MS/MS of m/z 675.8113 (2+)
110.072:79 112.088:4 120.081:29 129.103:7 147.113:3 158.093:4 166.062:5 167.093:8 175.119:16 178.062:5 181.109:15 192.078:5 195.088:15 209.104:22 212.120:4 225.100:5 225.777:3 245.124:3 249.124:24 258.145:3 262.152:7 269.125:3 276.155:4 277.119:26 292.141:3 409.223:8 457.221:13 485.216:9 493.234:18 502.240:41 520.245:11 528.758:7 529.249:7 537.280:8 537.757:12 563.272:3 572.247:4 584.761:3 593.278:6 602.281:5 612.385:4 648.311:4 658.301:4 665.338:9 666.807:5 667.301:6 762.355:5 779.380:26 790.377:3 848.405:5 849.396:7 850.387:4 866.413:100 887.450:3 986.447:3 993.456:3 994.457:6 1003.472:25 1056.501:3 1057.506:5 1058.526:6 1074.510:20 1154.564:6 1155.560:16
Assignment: FEAHSNQQFSR - confident, 99%
PTMs: none | Formula: C58H83N19O19 | Monoisotopic mass: 1349.6113 Da | Explained intensity: 79% | Bond coverage: 10 of 10 | Residues whose order the peaks leave open: none
Fragment ions: 110.072 immonium H; 112.088 immonium R-NH3; 120.081 immonium F; 158.093 y1-NH3+; 175.119 y1+; 181.109 int(AH-CO); 209.104 int(AH); 225.100 int(HS); 245.124 y2-NH3+; 249.124 a2+; 262.152 y2+; 277.119 b2+; 409.223 y3+; 457.221 a4+; 485.216 b4+; 493.234 y8-H2O++; 502.240 y8++; 528.758 y9-H2O++; 529.249 y9-NH3++; 537.280 y4+; 537.757 y9++; 572.247 b5+; 593.278 y10-H2O++; 602.281 y10++; 648.311 y5-NH3+; 665.338 y5+; 666.807 precursor-H2O++; 667.301 precursor-NH3++; 762.355 y6-NH3+; 779.380 y6+; 848.405 y7-H2O+; 866.413 y7+; 986.447 y8-NH3+; 1003.472 y8+; 1056.501 y9-H2O+; 1074.510 y9+

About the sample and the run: The proteins were cleaved with trypsin. Ions fragmented via HCD.